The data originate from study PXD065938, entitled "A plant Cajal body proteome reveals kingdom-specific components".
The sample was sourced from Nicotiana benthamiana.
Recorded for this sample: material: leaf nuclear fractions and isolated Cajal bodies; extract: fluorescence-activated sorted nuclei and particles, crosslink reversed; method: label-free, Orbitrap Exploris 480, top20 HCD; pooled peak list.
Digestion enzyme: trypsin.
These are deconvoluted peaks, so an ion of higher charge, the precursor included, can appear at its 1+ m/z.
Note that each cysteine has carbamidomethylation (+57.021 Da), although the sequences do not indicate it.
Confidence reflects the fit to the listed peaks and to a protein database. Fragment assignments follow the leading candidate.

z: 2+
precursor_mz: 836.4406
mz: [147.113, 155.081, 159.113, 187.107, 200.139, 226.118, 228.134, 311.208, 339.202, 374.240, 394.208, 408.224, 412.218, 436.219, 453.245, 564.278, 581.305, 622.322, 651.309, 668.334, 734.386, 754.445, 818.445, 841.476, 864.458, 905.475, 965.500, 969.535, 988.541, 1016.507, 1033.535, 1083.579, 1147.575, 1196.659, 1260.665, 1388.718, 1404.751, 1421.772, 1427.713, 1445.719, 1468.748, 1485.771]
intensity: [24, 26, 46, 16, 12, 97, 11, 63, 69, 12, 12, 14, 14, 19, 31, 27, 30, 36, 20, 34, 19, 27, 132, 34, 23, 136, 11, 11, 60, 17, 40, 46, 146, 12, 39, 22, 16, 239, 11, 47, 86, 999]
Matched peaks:
147.113,y1 +K
374.240,y3 +QV
622.322,y5 +TM[Oxidation]
818.445,y7 +PV
905.475,y8 +S
453.245,y8++
1033.535,y9 +Q
1147.575,y10 +N
1260.665,y11 +I
1388.718,y13 +GA
1485.771,y14 +P
187.107,b2 +SV
412.218,b5 +PGA
754.445,y7-CH4SO
841.476,y8-CH4SO
969.535,y9-CH4SO
1016.507,y9-NH3
1083.579,y10-CH4SO
1196.659,y11-CH4SO
1421.772,y14-CH4SO
1468.748,y14-NH3
734.386,y14-H2O++
394.208,b5-H2O
159.113,a2
155.081,PG internal
200.139,IN-CO internal
226.118,PGA internal
228.134,IN internal
339.202,PGAI internal
581.305,PGAINQ internal
Peptide call: SVPGAINQSPVTM[Oxidation]QVK, 0.99
Modifications: oxidation on M13
Calculated mass: 1670.8662 Da
Explained intensity: 88%
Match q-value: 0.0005
Precursor neutral mass: 1670.867 Da
Order not shown by the fragments: S1-V2, G4-A5, P10-V11, T12-M13, Q14-V15